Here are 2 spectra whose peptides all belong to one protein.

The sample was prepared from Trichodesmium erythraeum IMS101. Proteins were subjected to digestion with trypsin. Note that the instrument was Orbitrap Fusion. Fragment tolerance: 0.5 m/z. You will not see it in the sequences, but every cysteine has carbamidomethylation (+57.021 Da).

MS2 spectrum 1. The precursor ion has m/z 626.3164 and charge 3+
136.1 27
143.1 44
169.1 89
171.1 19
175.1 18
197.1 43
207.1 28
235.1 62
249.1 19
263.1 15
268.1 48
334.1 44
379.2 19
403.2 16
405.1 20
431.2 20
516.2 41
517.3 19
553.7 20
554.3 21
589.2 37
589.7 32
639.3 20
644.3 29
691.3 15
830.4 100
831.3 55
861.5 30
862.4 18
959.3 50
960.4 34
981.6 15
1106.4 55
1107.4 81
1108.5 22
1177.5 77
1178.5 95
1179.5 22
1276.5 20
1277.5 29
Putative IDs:
  GLPVAYVAFEGEQHGFR	secure
Annotation: immonium Y (136.1) | a2 (143.1) | b2 (171.1) | y1 (175.1) | b3 (268.1) | y3 (379.2) | y4 (516.2) | y4 isotope (517.3) | y9 2+ (553.7) | y10 2+ (589.2) | y11 2+ (639.3) | y5 (644.3) | y7 (830.4) | y7 isotope (831.3) | y8 (959.3) | y8 isotope (960.4) | y9 (1106.4) | y10 (1177.5) | y11 (1276.5)

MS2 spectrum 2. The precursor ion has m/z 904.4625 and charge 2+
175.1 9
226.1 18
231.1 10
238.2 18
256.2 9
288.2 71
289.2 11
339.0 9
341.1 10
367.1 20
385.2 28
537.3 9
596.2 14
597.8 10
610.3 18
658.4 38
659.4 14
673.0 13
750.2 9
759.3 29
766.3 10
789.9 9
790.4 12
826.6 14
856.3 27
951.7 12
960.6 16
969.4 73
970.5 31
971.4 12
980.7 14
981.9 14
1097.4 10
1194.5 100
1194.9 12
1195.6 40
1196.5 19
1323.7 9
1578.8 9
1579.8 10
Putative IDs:
  QTPGTEPQPLTPSADLR	secure
Annotation: y1 (175.1) | y2 (288.2) | b4-NH3 (367.1) | y3-H2O (385.2) | b6-H2O (596.2) | y11 2+ (597.8) | y6 (658.4) | y6 isotope (659.4) | y7 (759.3) | y15 2+ (790.4) | y9 (969.4) | y9 isotope (970.5) | y10 (1097.4) | y11 (1194.5) | y12 (1323.7) | y15 (1578.8) | y15 isotope (1579.8)

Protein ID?
Peptidase S9, prolyl oligopeptidase active site region (Tery_1371, Q115Z2).

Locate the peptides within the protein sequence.
QTPGTEPQPLTPSADLR (102-118), GLPVAYVAFEGEQHGFR (592-608).

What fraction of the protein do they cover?
The covered part amounts to 34 of 644 residues (5%).